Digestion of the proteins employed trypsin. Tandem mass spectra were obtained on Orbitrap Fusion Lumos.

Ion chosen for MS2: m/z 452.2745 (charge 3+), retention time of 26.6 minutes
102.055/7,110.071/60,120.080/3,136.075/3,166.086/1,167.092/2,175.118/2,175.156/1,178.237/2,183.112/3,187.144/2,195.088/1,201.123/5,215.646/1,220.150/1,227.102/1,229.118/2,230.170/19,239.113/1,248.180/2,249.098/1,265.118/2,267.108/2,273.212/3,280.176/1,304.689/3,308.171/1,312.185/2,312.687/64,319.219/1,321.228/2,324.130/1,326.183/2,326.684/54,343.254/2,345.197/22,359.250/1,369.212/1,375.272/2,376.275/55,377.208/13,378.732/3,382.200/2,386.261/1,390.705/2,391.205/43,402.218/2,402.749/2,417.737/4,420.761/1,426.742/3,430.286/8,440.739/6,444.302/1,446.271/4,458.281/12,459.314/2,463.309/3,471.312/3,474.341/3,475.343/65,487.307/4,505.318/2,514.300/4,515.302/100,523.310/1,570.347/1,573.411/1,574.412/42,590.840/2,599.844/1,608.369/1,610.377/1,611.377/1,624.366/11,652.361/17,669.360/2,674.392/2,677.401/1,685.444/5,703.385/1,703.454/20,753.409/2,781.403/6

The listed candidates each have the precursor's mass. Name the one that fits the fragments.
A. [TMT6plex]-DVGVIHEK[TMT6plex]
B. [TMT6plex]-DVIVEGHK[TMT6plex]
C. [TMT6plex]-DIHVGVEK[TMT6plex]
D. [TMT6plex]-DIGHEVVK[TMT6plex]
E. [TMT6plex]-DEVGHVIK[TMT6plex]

D = [TMT6plex]-DIGHEVVK[TMT6plex]. Totals of matched b and y ions: 3 for A, 3 for B, 4 for C, 13 for D and 2 for E.

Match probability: 0.99
Labelled peaks:
m/z 102.055: E immonium
m/z 110.071: H immonium
m/z 167.092: GH-CO internal
m/z 195.088: GH internal
m/z 201.123: EV-CO internal
m/z 229.118: EV internal
m/z 230.170: whole tag
m/z 239.113: HE-CO internal
m/z 249.098: HE-H2O internal
m/z 267.108: HE internal
m/z 308.171: IGH internal
m/z 324.130: GHE internal
m/z 326.684: b4(2+)
m/z 345.197: b1
m/z 359.250: y1-NH3
m/z 376.275: y1
m/z 382.200: b5-H2O(2+)
m/z 391.205: b5(2+)
m/z 420.761: y5(2+)
m/z 430.286: a2
m/z 440.739: b6(2+)
m/z 446.271: precursor-H2O(3+)
m/z 458.281: b2
m/z 475.343: y2
m/z 487.307: a3
m/z 515.302: b3
m/z 574.412: y3
m/z 624.366: a4
m/z 652.361: b4
m/z 685.444: y4-H2O
m/z 703.454: y4
m/z 753.409: a5
m/z 781.403: b5